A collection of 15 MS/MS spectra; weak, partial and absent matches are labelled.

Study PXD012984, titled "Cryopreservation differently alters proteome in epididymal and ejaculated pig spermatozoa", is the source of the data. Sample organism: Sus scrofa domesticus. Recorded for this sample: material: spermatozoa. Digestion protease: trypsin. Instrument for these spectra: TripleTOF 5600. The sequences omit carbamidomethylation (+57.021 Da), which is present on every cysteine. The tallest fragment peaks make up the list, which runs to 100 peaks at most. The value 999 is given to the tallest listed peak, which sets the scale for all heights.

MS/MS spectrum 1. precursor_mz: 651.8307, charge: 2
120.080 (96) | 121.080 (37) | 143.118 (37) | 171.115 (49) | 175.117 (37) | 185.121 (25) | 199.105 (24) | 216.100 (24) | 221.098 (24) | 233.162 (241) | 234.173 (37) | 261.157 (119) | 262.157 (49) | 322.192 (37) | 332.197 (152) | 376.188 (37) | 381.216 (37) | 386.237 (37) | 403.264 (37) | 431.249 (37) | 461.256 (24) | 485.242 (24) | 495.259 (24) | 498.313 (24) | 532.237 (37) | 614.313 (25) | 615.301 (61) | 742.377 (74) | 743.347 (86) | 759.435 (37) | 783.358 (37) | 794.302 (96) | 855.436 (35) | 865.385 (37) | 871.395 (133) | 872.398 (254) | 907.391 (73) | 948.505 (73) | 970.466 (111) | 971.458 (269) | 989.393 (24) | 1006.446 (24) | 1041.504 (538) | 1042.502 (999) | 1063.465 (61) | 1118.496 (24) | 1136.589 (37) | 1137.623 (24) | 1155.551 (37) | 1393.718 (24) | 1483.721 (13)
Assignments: nothing assigned
Peptide candidates: no reliable match

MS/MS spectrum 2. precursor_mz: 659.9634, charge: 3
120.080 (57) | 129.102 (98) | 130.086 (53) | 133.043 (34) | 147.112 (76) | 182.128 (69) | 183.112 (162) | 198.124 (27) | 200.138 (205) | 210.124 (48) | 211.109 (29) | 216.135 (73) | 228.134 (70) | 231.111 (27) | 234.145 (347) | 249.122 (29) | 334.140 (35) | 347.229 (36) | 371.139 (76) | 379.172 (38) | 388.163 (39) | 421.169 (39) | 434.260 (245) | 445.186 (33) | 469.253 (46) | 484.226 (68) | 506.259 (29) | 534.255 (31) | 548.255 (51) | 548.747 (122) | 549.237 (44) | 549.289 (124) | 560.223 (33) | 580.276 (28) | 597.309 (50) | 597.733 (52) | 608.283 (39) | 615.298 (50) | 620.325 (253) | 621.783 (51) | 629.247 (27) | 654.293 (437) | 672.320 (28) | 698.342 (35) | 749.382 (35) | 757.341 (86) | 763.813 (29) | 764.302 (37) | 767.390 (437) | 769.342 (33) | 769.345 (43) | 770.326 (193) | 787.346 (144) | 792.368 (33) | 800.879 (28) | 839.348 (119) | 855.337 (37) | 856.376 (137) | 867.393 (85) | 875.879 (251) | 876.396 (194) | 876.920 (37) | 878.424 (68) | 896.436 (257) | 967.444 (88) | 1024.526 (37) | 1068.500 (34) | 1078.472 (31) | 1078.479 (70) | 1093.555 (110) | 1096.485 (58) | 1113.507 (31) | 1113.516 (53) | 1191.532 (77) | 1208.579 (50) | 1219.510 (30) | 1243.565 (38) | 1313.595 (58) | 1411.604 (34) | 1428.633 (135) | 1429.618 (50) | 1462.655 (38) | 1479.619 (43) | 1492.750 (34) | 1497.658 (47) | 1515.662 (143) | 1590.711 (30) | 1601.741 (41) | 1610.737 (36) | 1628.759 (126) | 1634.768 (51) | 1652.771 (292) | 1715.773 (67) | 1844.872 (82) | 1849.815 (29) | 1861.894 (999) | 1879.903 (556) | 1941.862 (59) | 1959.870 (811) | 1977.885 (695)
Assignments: nothing assigned
Peptide candidates: unassigned

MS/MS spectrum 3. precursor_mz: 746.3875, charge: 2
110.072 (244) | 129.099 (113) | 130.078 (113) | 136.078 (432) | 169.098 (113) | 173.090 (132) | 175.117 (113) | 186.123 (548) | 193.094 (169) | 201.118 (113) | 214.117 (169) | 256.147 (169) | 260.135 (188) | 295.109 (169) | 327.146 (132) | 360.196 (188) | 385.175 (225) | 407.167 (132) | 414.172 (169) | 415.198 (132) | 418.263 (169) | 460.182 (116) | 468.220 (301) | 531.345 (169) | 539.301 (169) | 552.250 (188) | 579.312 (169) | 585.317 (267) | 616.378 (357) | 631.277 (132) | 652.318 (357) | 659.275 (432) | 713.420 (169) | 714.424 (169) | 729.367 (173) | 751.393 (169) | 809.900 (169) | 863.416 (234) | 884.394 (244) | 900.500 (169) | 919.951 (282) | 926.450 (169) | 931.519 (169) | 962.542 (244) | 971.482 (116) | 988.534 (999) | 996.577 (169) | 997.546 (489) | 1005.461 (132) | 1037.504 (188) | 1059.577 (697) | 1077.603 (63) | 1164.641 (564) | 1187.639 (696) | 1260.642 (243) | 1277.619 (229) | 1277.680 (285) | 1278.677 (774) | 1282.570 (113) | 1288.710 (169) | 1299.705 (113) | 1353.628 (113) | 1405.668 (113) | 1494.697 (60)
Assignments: nothing assigned
Peptide candidates: unknown

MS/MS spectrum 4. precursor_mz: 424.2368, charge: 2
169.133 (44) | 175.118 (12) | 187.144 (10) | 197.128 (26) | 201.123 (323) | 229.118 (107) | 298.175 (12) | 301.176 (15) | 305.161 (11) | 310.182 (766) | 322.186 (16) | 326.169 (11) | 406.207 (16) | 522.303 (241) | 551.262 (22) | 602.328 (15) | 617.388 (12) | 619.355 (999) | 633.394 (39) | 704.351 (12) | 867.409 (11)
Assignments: nothing assigned
Peptide candidates: not identified

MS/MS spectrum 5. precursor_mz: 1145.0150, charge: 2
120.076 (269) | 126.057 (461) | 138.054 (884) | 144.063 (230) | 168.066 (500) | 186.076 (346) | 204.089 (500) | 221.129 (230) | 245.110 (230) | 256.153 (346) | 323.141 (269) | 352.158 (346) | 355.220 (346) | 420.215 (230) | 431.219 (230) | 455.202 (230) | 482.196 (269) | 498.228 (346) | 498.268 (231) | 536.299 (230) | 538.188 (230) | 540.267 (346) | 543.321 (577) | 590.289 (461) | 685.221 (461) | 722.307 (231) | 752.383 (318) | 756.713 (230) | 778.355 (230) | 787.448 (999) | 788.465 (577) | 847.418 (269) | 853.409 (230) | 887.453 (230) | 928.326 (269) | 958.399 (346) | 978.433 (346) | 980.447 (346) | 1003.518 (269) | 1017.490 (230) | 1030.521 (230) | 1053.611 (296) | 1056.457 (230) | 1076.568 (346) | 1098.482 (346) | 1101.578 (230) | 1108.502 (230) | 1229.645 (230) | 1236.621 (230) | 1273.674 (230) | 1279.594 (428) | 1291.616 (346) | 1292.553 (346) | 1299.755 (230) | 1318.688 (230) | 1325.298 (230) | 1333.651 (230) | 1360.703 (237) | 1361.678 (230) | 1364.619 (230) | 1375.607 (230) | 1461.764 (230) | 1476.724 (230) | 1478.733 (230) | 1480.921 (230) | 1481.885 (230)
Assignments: nothing assigned
Peptide candidates: no peptide assigned

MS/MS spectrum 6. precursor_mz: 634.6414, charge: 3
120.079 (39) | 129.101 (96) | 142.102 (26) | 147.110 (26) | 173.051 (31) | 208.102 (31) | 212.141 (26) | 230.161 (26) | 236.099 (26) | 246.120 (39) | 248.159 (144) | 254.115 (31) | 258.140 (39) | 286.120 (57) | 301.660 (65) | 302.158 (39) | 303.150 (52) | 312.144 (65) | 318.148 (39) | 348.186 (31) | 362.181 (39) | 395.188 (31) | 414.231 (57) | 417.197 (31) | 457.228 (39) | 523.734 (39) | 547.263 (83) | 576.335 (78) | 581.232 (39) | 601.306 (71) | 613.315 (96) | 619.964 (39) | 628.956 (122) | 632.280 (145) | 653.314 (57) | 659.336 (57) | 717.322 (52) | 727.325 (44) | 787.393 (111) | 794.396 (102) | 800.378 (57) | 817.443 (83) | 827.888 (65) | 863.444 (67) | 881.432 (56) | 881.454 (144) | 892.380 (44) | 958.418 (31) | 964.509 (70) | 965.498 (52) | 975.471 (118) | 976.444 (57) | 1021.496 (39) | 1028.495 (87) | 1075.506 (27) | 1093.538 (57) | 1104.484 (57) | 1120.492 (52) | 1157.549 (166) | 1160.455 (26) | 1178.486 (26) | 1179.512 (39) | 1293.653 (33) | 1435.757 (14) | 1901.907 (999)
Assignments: nothing assigned
Peptide candidates: unknown

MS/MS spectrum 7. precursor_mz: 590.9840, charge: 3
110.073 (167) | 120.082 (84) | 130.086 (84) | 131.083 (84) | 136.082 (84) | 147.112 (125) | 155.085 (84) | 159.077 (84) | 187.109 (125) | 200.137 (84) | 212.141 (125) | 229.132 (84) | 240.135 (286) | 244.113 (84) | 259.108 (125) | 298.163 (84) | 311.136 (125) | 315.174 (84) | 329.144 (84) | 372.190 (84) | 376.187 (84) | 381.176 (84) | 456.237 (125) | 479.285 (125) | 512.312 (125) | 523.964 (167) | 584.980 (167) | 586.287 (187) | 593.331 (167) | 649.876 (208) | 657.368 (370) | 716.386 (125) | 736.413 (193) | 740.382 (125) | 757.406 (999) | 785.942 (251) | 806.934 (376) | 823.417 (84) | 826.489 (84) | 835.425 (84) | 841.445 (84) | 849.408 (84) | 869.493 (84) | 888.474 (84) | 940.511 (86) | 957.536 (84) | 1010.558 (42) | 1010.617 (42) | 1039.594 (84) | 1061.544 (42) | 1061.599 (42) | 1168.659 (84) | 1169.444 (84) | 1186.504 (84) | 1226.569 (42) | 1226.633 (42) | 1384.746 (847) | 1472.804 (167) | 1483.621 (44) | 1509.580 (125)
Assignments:
* 957.536 = y8
* 479.285 = y8++
* 593.331 = y10++ +EV
* 657.368 = y11++ +Q
* 1384.746 = y12 +A
* 757.406 = y13++ +E
* 806.934 = y14++ +V
* 159.077 = b2 +AS
* 586.287 = b6
* 869.493 = y7-NH3
* 940.511 = y8-NH3
* 1039.594 = y9-NH3
* 841.445 = y15-H2O++
* 240.135 = b3-H2O
* 131.083 = a2
* 584.980 = precursor-H2O+++
* 187.109 = internal SV
* 311.136 = internal EAQ-H2O
* 329.144 = internal EAQ
Peptide candidates: {"ASVEAQEVALLAERER": "fairly confident"}

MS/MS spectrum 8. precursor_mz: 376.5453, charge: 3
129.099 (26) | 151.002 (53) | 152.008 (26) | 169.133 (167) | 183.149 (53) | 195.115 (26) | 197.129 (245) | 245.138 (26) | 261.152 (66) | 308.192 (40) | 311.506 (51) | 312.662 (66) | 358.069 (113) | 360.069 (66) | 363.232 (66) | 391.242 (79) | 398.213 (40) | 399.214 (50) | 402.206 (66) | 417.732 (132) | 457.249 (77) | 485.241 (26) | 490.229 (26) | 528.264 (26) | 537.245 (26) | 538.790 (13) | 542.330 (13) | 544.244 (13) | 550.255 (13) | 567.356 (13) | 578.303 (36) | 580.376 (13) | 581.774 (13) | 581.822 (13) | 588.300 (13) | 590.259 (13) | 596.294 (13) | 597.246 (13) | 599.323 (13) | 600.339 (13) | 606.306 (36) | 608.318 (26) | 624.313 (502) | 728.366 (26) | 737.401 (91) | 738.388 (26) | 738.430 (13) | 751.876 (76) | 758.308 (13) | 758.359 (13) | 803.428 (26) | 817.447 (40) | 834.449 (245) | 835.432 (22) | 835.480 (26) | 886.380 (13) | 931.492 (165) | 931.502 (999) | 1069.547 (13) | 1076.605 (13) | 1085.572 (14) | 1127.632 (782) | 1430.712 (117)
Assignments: nothing assigned
Peptide candidates: no confident match

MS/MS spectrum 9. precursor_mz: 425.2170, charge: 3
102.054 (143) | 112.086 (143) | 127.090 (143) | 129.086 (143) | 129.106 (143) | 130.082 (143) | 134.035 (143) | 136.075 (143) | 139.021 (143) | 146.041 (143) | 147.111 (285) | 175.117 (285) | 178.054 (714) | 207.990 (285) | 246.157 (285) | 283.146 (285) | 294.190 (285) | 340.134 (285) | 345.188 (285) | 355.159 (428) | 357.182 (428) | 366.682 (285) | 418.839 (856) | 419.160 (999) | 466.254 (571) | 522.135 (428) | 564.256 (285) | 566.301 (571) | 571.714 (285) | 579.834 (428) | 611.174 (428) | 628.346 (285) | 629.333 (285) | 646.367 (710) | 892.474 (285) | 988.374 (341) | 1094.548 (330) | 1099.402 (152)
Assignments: nothing assigned
Peptide candidates: no peptide assigned

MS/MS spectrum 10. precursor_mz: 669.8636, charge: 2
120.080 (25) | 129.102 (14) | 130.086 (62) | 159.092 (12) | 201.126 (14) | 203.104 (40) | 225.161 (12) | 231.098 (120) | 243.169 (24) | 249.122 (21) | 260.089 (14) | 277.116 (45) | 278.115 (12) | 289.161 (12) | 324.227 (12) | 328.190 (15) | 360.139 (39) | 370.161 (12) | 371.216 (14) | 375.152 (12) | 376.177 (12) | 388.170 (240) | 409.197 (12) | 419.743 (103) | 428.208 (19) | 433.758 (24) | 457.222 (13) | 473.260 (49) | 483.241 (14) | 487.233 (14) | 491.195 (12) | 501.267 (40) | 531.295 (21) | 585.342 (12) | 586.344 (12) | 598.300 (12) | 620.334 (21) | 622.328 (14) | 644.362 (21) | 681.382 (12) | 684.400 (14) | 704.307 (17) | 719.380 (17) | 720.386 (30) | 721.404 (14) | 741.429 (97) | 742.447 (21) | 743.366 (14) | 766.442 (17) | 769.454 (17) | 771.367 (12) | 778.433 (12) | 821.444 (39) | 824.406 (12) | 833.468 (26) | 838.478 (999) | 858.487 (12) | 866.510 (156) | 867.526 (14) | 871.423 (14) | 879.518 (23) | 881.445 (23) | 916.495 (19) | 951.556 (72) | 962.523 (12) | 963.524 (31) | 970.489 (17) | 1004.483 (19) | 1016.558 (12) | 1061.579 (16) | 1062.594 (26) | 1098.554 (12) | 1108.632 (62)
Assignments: nothing assigned
Peptide candidates: unidentified

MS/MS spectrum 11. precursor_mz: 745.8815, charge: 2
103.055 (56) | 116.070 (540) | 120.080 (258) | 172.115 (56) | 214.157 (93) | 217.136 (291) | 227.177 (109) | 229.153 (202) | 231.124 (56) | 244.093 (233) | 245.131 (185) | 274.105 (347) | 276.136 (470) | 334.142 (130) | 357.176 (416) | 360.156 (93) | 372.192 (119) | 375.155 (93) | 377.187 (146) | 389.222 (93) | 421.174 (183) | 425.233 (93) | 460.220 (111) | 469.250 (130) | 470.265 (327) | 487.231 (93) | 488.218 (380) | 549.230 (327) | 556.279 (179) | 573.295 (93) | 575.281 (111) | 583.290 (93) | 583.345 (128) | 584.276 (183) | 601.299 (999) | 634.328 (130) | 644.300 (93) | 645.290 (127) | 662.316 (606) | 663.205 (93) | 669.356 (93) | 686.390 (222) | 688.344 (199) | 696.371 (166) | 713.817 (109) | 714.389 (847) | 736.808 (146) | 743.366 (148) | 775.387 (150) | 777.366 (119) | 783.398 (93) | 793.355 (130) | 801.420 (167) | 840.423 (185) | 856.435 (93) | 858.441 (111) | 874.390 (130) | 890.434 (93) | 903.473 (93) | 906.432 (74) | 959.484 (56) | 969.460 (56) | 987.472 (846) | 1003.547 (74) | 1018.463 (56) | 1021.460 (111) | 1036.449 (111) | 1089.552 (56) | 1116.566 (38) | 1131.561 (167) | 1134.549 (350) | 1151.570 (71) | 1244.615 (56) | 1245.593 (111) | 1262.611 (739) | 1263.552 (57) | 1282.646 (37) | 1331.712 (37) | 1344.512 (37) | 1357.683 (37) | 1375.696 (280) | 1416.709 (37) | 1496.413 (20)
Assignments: nothing assigned
Peptide candidates: unknown

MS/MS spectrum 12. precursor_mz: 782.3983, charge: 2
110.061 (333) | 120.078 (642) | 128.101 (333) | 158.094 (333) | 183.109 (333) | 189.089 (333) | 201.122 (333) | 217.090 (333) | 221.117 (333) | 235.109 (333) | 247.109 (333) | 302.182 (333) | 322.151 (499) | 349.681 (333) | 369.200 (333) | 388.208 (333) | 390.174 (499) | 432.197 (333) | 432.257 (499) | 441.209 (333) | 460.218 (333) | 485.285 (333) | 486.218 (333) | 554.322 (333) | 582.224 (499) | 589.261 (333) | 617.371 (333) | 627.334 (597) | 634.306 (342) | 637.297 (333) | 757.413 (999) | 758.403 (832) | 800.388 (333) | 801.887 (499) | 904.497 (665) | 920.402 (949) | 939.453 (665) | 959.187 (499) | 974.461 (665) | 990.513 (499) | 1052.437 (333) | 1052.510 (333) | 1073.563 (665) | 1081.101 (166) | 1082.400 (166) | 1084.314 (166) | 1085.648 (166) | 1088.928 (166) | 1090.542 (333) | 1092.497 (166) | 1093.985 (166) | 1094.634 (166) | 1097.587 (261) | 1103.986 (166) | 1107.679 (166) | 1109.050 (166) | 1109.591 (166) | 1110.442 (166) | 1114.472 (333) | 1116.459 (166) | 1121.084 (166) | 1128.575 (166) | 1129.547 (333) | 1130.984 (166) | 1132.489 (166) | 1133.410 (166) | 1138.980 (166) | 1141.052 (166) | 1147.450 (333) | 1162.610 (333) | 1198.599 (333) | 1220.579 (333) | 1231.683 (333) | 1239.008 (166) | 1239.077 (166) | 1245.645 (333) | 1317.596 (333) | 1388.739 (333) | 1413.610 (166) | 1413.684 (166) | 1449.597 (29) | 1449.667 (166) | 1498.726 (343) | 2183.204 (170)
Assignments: nothing assigned
Peptide candidates: unidentified

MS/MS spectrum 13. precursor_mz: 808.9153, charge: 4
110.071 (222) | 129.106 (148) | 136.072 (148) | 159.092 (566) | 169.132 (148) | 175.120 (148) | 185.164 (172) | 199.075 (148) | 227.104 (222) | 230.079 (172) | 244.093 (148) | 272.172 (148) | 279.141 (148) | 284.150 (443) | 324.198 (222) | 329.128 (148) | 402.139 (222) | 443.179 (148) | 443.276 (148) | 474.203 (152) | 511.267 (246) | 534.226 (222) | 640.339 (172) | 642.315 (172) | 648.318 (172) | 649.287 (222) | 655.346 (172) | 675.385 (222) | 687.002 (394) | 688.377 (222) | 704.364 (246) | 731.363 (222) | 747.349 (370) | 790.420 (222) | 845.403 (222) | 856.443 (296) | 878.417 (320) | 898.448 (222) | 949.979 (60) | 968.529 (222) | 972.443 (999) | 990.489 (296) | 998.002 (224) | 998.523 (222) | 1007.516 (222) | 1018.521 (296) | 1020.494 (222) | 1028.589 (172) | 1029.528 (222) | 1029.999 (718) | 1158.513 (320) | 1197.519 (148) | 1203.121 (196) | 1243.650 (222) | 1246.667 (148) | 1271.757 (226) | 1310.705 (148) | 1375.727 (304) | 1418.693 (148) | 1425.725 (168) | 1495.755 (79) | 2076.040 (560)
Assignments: nothing assigned
Peptide candidates: unidentified

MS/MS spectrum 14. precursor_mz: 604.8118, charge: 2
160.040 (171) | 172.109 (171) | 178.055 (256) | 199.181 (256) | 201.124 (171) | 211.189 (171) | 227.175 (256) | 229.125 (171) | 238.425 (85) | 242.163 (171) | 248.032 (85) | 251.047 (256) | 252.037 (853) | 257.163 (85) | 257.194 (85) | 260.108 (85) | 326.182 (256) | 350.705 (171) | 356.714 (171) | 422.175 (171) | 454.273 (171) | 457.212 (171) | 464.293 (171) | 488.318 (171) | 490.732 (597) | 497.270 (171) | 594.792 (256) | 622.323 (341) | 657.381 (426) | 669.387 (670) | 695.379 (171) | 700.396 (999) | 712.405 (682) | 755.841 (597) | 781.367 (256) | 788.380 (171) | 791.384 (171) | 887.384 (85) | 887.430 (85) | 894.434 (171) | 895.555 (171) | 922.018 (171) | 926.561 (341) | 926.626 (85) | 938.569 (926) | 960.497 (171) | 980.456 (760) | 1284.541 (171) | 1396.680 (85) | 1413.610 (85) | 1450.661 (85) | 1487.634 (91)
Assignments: nothing assigned
Peptide candidates: unidentified

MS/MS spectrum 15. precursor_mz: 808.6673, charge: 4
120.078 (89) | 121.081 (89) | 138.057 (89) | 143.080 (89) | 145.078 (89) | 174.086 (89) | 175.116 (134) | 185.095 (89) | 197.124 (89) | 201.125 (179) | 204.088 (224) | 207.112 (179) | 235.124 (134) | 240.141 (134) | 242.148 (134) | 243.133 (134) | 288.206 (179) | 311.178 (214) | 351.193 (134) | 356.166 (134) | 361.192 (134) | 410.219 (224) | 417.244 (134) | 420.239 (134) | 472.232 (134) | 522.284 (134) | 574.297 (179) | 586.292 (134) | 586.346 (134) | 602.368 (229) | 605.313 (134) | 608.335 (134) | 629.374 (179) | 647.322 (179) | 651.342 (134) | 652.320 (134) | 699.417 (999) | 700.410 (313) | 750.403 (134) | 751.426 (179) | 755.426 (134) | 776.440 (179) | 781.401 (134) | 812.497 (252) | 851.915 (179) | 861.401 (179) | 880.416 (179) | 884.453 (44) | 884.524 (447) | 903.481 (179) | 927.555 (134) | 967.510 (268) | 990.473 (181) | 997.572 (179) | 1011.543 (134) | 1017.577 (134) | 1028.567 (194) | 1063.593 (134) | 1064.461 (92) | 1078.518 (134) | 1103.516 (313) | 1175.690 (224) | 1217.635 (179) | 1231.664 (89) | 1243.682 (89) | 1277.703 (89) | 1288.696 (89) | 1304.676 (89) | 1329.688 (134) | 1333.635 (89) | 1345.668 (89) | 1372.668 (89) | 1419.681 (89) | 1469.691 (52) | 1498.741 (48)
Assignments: nothing assigned
Peptide candidates: unidentified